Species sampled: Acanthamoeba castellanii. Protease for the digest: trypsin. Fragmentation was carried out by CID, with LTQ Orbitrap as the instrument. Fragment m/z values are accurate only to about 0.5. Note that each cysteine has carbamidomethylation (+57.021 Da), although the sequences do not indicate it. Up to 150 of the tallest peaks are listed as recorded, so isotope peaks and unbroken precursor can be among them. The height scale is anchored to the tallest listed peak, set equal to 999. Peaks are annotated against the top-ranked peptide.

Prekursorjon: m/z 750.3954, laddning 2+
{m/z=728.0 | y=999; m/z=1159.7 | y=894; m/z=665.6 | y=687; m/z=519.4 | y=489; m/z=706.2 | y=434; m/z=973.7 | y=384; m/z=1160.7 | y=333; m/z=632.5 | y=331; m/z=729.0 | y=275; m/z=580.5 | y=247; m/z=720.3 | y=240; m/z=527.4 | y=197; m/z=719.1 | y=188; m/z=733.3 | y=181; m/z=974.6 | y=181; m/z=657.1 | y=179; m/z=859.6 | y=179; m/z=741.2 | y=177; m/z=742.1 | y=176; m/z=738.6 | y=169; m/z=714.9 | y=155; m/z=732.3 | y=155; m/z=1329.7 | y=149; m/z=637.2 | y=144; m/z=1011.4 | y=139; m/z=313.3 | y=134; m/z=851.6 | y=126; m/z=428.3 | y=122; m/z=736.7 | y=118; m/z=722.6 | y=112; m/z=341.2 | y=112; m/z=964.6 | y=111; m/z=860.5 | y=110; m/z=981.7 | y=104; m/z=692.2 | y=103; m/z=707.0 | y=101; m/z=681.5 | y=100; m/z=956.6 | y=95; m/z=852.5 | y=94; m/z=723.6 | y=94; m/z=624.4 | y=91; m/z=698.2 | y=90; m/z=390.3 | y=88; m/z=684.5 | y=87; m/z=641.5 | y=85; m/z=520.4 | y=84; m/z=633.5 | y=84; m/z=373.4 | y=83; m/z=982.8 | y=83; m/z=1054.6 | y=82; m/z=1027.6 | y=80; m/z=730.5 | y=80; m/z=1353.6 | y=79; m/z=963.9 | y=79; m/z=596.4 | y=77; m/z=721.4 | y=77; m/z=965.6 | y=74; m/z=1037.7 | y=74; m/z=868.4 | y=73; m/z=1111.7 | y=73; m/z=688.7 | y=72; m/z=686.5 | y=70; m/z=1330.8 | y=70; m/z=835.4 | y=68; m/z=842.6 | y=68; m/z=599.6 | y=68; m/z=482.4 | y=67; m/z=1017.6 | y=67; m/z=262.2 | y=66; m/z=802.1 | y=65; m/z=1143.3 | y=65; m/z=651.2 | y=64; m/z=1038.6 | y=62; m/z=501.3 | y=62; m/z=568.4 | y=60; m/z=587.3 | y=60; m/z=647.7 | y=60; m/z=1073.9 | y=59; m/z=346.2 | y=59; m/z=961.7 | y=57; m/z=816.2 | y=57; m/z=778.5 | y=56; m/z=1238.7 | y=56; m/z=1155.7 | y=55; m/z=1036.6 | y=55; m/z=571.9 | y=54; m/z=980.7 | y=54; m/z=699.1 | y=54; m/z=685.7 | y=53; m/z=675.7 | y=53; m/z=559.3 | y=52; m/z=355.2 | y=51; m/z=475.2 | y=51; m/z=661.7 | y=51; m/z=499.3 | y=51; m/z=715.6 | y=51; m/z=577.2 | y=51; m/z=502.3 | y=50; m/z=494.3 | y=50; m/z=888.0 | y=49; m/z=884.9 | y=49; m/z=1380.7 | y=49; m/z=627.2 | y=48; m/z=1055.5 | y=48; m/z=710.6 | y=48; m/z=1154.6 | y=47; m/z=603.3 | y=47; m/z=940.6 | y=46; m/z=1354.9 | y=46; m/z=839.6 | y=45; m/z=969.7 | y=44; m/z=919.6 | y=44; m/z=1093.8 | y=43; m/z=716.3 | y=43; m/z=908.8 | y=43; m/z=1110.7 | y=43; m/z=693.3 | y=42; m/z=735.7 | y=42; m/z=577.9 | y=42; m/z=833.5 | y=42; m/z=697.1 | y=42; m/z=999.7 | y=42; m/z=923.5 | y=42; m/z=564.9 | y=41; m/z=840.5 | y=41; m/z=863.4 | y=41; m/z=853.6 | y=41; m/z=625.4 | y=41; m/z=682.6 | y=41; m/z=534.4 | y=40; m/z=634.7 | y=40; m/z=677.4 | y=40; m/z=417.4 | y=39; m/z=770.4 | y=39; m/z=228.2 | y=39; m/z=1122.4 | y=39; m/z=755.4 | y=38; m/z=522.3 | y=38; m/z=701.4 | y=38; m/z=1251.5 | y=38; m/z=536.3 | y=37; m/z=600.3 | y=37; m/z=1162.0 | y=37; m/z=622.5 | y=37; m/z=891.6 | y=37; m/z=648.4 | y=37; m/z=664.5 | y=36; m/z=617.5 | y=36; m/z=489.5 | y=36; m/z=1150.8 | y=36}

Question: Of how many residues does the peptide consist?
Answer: 13 residues in total.

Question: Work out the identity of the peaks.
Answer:
b(3) 228.2
y(2) 262.2
a(4) 313.3
b(4) 341.2
y(6)^2 or y(3)-NH3 373.4
y(3) 390.3
y(4) 519.4
y(4) iso1 520.4
b(5) 527.4
y(9)^2 580.5
b(6)-NH3 624.4
b(6)-NH3 iso1 625.4
y(5) 632.5
y(5) iso1 633.5
y(10)^2 637.2
b(6) 641.5
y(11)^2 665.6
y(12)-H2O^2 706.2
b(7)-NH3 738.6
b(7) 755.4
y(7)-NH3 842.6
b(8)-NH3 851.6
y(7) 859.6
y(7) iso1 860.5
y(8)-NH3 956.6
b(9)-NH3 964.6
b(9)-NH3 iso1 965.6
y(8) 973.7
y(8) iso1 974.6
b(9) 981.7
b(9) iso1 982.8
b(10) 1110.7
y(9) 1159.7
y(9) iso1 1160.7
y(11) 1329.7
y(11) iso1 1330.8

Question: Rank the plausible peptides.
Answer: AVGLWNNIIEQDK
How sure: high

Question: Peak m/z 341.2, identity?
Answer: The peak at m/z 341.2 comes from b(4), that is, the first 4 residues (AVGL), charge 1+.

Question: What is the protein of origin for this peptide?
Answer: GDSLlike lipase/acylhydrolase domain containing protein (ACA1_384400, L8HBE9), residues 283 to 295.